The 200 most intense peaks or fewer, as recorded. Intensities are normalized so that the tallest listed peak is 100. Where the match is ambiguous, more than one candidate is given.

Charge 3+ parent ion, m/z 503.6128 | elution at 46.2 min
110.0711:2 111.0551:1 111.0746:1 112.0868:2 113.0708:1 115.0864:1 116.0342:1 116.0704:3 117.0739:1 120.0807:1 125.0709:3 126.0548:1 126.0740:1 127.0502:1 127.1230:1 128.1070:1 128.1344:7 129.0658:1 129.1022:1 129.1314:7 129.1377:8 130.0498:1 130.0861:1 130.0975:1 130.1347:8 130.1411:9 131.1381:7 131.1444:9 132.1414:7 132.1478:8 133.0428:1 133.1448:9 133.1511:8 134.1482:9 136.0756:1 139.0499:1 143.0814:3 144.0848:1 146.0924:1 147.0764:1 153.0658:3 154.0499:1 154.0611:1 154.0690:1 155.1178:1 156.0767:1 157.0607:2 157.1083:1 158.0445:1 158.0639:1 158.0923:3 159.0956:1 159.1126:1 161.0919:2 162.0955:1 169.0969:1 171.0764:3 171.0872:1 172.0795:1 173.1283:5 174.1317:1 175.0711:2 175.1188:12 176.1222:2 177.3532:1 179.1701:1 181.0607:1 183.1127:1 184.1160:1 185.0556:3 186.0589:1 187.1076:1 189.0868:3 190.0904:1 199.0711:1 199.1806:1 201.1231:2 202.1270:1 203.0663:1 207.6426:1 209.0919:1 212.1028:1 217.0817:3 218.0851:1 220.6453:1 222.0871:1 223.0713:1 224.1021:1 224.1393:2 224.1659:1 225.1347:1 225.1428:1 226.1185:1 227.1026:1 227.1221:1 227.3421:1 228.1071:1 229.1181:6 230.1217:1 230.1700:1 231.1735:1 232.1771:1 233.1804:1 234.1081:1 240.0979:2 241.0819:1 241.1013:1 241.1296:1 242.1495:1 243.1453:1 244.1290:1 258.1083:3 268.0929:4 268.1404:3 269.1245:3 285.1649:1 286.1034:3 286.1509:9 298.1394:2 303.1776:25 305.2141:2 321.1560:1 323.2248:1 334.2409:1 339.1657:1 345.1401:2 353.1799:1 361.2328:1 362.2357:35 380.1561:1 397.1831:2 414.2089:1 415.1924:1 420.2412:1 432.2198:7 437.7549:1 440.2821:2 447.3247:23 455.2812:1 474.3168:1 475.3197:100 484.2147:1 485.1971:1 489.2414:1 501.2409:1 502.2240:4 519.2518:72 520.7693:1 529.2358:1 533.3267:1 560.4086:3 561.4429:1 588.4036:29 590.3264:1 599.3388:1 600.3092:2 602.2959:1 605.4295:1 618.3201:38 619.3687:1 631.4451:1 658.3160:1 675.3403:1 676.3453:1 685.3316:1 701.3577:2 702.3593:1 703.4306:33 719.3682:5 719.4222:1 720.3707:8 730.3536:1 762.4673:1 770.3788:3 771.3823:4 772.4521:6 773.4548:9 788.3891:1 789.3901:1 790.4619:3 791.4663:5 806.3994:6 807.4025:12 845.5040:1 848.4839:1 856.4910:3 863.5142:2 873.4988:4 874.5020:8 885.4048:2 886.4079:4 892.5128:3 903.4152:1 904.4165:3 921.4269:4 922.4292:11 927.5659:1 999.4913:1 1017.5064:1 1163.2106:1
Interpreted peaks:
m/z 112.0868: immonium R-17
m/z 127.1230: tag reporter
m/z 128.1344: tag reporter
m/z 129.1314: tag reporter
m/z 129.1377: tag reporter
m/z 130.1347: tag reporter
m/z 130.1411: tag reporter
m/z 131.1381: tag reporter
m/z 131.1444: tag reporter
m/z 132.1414: tag reporter
m/z 132.1478: tag reporter
m/z 133.1448: tag reporter
m/z 133.1511: tag reporter
m/z 134.1482: tag reporter
m/z 157.1083: y1-18
m/z 158.0923: y1-17
m/z 159.0956: y1-17 isotope
m/z 159.1126: internal VS-28
m/z 161.0919: internal ST-28
m/z 162.0955: internal ST-28 isotope
m/z 169.0969: internal VS-18
m/z 171.0764: internal ST-18
m/z 172.0795: internal ST-18 isotope
m/z 173.1283: internal TV-28
m/z 174.1317: internal TV-28 isotope
m/z 175.0711: internal DS-28
m/z 175.1188: y1
m/z 176.1222: y1 isotope
m/z 183.1127: internal TV-18
m/z 184.1160: internal TV-18 isotope
m/z 185.0556: internal DS-18
m/z 186.0589: internal DS-18 isotope
m/z 187.1076: internal VS
m/z 189.0868: internal ST
m/z 190.0904: internal ST isotope
m/z 199.0711: internal SE-18
m/z 201.1231: internal TV
m/z 202.1270: internal TV isotope
m/z 203.0663: internal DS
m/z 217.0817: internal SE
m/z 218.0851: internal SE isotope
m/z 229.1181: internal ID
m/z 230.1217: internal ID isotope
m/z 240.0979: internal EQ-18
m/z 241.1013: internal EQ-18 isotope
m/z 258.1083: internal EQ
m/z 285.1649: y2-18
m/z 286.1509: y2-17
m/z 303.1776: y2
m/z 305.2141: intact tag
m/z 334.2409: a1
m/z 345.1401: internal SEQ
m/z 362.2357: b1
m/z 414.2089: y3-18
m/z 415.1924: y3-17
m/z 432.2198: y3
m/z 447.3247: a2
m/z 475.3197: b2
m/z 501.2409: y4-18
m/z 519.2518: y4
m/z 560.4086: a3
m/z 588.4036: b3
m/z 600.3092: y5-18
m/z 618.3201: y5
m/z 701.3577: y6-18
m/z 702.3593: y6-18 isotope
m/z 703.4306: b4
m/z 719.3682: y6
m/z 762.4673: a5
m/z 772.4521: b5-18
m/z 788.3891: y7-18
m/z 790.4619: b5
m/z 806.3994: y7
m/z 873.4988: b6-18
m/z 903.4152: y8-18
m/z 921.4269: y8
Likeliest peptide: (+304.21)-GIIDSTVSEQR 99%
Molecular formula: C57[13C]7H110N16[15N]2O23
Intensity explained: 78%
Backbone bonds with an ion: 10 of 10
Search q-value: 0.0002
Source protein: Plasma membrane calcium-transporting ATPase 1 (Atp2b1, P11505)
Protein positions: 779-789
Species: Rattus norvegicus
Observed mass: 1507.817 Da
Order not fixed by the main ion series: none

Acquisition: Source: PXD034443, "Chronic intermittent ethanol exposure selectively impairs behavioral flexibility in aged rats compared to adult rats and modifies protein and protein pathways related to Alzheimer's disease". Biological source: Rattus norvegicus. The sample: material: hippocampus; time: aged (70 weeks old at start); tmt mix: ethanol gavage and water gavage rats; fraction: 20. The digesting enzyme was trypsin. The mass spectrometer used for acquisition was Q Exactive HF.